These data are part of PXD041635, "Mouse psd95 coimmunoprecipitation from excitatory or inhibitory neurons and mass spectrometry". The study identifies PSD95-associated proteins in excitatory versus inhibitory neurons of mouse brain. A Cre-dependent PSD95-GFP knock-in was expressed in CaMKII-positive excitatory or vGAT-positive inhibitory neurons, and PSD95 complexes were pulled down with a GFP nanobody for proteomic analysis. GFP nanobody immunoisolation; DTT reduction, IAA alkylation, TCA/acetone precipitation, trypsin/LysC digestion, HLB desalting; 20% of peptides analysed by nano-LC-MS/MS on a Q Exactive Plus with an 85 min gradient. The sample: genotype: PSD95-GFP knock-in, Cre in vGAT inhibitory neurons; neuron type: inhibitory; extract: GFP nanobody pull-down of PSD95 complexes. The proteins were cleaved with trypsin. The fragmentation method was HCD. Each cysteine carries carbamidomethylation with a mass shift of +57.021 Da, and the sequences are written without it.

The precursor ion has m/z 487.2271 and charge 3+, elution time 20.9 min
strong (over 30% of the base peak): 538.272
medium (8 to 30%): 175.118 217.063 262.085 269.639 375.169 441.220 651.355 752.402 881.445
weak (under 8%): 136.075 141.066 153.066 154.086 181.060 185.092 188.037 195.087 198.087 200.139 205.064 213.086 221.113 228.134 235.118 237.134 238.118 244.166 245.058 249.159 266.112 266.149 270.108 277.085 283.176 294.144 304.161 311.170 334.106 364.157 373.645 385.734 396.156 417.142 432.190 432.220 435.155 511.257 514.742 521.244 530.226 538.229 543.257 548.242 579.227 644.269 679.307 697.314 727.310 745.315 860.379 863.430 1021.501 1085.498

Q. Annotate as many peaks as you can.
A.
y(1)	175.118
y(2)	304.161
y(3)	441.220
y(3)++	221.113
y(4)	538.272
y(4)++	269.639
y(5)	651.355
y(6)	752.402
y(7)	881.445
y(8)++	514.742
y(9)	1085.498
y(9)++	543.257
b(2)	262.085
b(3)	375.169
b(4)	432.190
b(5)	579.227
y(4)-NH3	521.244
y(7)-H2O	863.430
y(7)-H2O++	432.220
y(9)-CH4SO	1021.501
y(9)-CH4SO++	511.257
b(2)-CH4SO	198.087
b(2)-NH3	245.058
b(3)-CH4SO	311.170
b(6)-CH4SO	644.269
b(7)-CH4SO	745.315
int(NI-CO)	200.139
int(GM[+15.9949])	205.064
int(NI)	228.134
int(PH)	235.118
int(M[+15.9949]E)	277.085
int(GM[+15.9949]E)	334.106
int(GM[+15.9949]ET)	435.155

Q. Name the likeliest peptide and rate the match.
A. M[+15.9949]NIGM[+15.9949]ETLPHER (prob. 0.99)

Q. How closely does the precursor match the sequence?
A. Error in ppm: 0.0 (calculated m/z 487.2271).

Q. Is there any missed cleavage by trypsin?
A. It has none.

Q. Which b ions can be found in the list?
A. b2, b3, b4 and b5.